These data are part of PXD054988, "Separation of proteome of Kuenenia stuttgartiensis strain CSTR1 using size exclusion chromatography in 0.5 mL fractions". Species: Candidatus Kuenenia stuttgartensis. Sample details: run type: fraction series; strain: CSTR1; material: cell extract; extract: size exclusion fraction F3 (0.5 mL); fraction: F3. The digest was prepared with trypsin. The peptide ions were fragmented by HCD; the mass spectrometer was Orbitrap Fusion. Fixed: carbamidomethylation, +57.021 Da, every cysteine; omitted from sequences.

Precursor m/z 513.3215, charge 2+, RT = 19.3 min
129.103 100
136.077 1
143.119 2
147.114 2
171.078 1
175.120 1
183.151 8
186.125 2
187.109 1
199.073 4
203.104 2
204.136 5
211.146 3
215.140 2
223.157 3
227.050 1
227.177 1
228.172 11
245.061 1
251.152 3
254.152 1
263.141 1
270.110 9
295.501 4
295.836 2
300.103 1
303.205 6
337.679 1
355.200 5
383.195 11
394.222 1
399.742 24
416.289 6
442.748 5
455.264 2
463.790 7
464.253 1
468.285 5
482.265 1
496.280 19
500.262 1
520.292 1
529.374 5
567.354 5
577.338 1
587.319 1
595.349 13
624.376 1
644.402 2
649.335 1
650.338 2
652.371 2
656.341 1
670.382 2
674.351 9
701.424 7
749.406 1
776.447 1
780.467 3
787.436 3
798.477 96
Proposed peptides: {"VKPGDILVGK": "very strong"}
Formula: C47H84N12O13
Theoretical neutral mass: 1024.6281 Da
Stretches of unproven order: none
Labelled peaks: 129.10 [y1-H2O]; 147.11 [y1]; 186.13 [y2-H2O]; 187.11 [y2-NH3]; 204.14 [y2]; 211.15 [b2-NH3]; 227.18 [IL internal]; 228.17 [b2]; 270.11 [PGD internal]; 303.21 [y3]; 383.20 [PGDI internal]; 399.74 [y8++]; 416.29 [y4]; 463.79 [y9++]; 496.28 [PGDIL internal]; 529.37 [y5]; 595.35 [PGDILV internal]; 644.40 [y6]; 701.42 [y7]; 780.47 [y8-H2O]; 798.48 [y8]